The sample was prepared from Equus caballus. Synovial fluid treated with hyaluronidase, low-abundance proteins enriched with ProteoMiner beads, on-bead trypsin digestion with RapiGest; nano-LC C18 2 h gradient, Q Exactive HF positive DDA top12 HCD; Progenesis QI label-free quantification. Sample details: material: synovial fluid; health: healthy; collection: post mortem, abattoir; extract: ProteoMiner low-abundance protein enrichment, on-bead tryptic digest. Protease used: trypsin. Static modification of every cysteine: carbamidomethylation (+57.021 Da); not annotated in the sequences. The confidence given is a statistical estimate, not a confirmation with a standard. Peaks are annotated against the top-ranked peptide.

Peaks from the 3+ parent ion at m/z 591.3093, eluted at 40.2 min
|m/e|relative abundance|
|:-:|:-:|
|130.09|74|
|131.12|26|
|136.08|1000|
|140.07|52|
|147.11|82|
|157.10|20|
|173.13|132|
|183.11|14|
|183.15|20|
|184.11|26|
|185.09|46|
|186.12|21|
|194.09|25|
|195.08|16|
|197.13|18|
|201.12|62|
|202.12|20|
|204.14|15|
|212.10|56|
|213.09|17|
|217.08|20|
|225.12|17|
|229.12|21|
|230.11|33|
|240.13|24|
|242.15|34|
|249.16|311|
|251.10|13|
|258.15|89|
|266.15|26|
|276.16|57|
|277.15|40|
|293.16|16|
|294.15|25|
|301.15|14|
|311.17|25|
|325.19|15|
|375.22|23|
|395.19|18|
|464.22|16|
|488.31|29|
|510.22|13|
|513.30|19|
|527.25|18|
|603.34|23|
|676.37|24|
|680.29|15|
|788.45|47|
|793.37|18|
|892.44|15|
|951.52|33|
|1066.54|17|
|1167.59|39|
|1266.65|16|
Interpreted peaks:
* 147.11 = y(1)+
* 276.16 = y(2)+
* 375.22 = y(3)+
* 488.31 = y(4)+
* 603.34 = y(5)+
* 788.45 = y(7)+
* 951.52 = y(8)+
* 1066.54 = y(9)+
* 1167.59 = y(10)+
* 1266.65 = y(11)+
* 277.15 = b(2)+
* 130.09 = y(1)-NH3+
* 258.15 = y(2)-H2O+
* 249.16 = a(2)+
* 173.13 = internal TV-CO
* 183.11 = internal TV-H2O
* 186.12 = internal GK
* 201.12 = internal TV
* 202.12 = internal QT-CO
* 212.10 = internal QT-H2O
* 217.08 = internal TD
* 229.12 = internal DL
* 230.11 = internal QT
* 242.15 = internal LQ
* 301.15 = internal GKD
* 464.22 = internal DYGK
* 136.08 = imm Y
Likeliest peptide: YLQTVTDYGKDLVEK
Probability: 99%
Modified residues: none
Molecular formula: C80H126N18O27
Calculated monoisotopic mass: 1770.9040 Da
Precursor mass error: +1.2 ppm
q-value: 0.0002
Taxon: Equus caballus
Precursor neutral mass: 1770.906 Da
Residues whose order the peaks leave open: Y1-L2, Q3-T4, G9-K10